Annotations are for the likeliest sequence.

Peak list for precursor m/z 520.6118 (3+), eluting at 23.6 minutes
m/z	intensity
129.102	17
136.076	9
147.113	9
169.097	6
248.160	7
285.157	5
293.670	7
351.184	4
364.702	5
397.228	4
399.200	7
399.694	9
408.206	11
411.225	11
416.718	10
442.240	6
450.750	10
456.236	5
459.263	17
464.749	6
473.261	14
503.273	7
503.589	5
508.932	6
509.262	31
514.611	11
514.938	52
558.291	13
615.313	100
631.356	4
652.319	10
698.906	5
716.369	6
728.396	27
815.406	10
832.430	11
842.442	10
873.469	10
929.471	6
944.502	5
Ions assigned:
mz,ion
129.102,b2 2+
136.076,imm. Y
147.113,y1
248.160,y2
285.157,int. NIG
351.184,b6-NH3 2+
364.702,y6 2+
408.206,b7-NH3 2+
411.225,y3
416.718,b7 2+
456.236,y8-H2O 2+
464.749,b8-NH3 2+
473.261,b8 2+
514.611,prec-H2O 3+
514.938,prec-NH3 3+
558.291,y4
615.313,y5
631.356,b5
652.319,y11 2+
716.369,y12 2+
728.396,y6
815.406,b7-NH3
832.430,b7
842.442,y7
929.471,y8
Likeliest peptide: KKPYNSNIGFYTK, 99%
Modifications: none | Elemental formula: C73H110N18O20 | Calculated monoisotopic mass: 1558.8144 Da | Error: -0.5 ppm | Share of listed intensity explained: 73% | Cleavages seen: 10 of 12 | Neutral mass: 1558.814 Da

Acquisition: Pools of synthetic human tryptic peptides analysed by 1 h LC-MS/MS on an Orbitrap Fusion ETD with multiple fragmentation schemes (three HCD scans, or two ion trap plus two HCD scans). Sample details: run type: standard. Fragmentation: HCD. No biological sample was used; the peptides were synthesised.